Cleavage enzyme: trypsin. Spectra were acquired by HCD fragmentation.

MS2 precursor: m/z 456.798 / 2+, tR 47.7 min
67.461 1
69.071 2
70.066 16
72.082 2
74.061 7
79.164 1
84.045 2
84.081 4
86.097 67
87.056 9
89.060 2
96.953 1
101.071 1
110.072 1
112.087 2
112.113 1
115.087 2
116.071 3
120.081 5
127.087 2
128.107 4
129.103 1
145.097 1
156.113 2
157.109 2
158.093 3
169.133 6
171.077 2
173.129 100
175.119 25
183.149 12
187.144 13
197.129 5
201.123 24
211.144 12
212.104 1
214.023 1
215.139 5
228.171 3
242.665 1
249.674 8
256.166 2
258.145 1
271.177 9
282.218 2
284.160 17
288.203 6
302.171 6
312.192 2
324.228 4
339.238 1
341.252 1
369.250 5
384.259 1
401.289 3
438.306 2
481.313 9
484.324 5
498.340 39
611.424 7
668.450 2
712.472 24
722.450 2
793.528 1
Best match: SLTLPILR (confidence 0.99)
Modified residues: none
Chemical formula: C42H77N11O11
Bonds covered: 6 of 7
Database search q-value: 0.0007
Cleavage: one end was not made by the enzyme
Order taken from the database: S1-L2
Fragment annotation:
70.066 imm P
74.061 imm T
86.097 imm L/I
112.087 imm R-NH3
157.109 y1-H2O
158.093 y1-NH3
173.129 a2
175.119 y1
183.149 int(LP-CO)
187.144 int(LT-CO)
197.129 int(LT-H2O)
201.123 b2
211.144 int(LP)
215.139 int(LT)
249.674 y4++
271.177 y2-NH3
284.160 b3-H2O
288.203 y2
302.171 b3
312.192 int(TLP)
324.228 int(LPI)
384.259 y3-NH3
401.289 y3
481.313 y4-NH3
498.340 y4
611.424 y5
712.472 y6